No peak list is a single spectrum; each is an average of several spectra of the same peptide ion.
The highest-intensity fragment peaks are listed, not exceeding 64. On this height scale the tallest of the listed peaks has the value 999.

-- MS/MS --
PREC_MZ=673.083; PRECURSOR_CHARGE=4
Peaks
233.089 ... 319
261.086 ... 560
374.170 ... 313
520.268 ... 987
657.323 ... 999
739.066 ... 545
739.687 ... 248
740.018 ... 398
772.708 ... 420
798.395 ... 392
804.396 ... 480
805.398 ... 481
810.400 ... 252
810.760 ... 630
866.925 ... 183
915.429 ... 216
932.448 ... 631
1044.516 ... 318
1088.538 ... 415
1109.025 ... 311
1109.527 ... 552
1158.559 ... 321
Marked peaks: 520.268 = y(4)+; 657.323 = y(5)+; 804.396 = y(6)+; 932.448 = y(7)+; 1088.538 = y(9)+; 1044.516 = y(17)++; 1109.025 = y(18)++; 739.687 = y(18)+++; 1158.559 = y(19)++; 772.708 = y(19)+++; 810.400 = y(20)+++; 261.086 = b(2)+; 374.170 = b(3)+; 915.429 = y(7)-NH3+; 233.089 = a(2)+; 740.018 = y(18)+++ 13C; 805.398 = y(6)+ 13C; 1109.527 = y(18)++ 13C
Candidate: MEIVELQDHPFYVGVQFHPEFK
Certainty: probable
Molecular formula: C127H181N29O34S; Explained intensity: 82%; Bonds covered: 9 of 21

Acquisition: The origin of the sample is Zea mays. Fragmentation used: CID.